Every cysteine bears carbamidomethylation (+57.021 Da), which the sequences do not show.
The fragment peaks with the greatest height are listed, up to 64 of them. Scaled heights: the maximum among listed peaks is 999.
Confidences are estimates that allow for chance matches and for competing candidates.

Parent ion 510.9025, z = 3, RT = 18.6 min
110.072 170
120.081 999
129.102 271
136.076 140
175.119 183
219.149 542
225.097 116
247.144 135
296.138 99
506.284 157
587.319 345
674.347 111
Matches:
1. FVSM(+15.99)M(+15.99)TQSPESVR (fairly high)
Modifications: oxidation on M4 and oxidation on M5; Formula: C63H103N17O23S2; Theoretical neutral mass: 1529.6854 Da; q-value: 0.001
Assignments: 120.081: F immonium, 219.149: a2, 587.319: y5, 175.119: y1, 247.144: b2, 674.347: y6

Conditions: Derived from Microbacterium sp. The sample: strain: HG3. The proteins had been digested by trypsin. The data come from Q Exactive HF.